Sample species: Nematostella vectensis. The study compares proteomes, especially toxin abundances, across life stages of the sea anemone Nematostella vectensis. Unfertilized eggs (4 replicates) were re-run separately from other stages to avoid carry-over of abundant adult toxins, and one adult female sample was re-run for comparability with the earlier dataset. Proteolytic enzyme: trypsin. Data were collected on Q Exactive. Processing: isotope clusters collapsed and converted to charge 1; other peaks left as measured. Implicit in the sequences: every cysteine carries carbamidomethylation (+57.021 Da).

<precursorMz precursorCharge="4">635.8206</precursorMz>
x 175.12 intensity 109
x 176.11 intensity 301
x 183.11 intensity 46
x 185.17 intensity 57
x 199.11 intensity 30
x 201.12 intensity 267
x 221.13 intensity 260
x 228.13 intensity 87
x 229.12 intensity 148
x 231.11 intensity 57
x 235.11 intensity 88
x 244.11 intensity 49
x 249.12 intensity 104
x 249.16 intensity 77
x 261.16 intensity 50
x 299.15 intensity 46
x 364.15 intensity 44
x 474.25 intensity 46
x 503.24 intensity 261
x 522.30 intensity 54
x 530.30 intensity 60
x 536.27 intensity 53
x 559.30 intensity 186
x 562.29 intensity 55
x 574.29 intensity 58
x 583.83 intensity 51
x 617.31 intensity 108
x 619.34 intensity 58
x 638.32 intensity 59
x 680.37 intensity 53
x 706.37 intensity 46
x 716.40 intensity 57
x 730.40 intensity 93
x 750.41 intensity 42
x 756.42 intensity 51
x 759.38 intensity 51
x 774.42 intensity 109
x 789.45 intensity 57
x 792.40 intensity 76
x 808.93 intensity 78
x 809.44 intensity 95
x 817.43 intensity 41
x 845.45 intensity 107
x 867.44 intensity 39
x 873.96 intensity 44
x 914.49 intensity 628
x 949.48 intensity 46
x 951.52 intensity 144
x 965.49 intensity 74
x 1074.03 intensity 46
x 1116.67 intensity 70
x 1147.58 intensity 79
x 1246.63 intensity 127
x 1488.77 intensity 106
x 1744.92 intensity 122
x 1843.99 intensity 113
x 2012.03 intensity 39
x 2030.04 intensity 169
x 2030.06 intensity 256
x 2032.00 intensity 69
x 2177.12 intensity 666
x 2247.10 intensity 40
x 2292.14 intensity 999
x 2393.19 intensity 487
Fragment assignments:
m/z 261.16: y2
m/z 474.25: y9++
m/z 1147.58: y11
m/z 574.29: y11++
m/z 1246.63: y12
m/z 680.37: y13++
m/z 1488.77: y14
m/z 808.93: y15++
m/z 1744.92: y16
m/z 1843.99: y17
m/z 2030.06: y19
m/z 2177.12: y20
m/z 2292.14: y21
m/z 2393.19: y22
m/z 249.12: b2
m/z 364.15: b3
m/z 2012.03: y19-H2O
m/z 231.11: b2-H2O
m/z 221.13: a2
m/z 183.11: internal VT-H2O
m/z 201.12: internal VT
m/z 228.13: internal VQ
m/z 229.12: internal EV
Rank 1: FTDFGEVQKEIVAETDRVTGGNK (very high)
Calculated mass: 2539.2554 Da | From protein: dynamin GTPase (NEMVEDRAFT_v1g174867, A7SVT4) | Protein positions: 91-113 | Order not fixed by the main ion series: G5-E6, A13-E14, T15-G21, N22-K23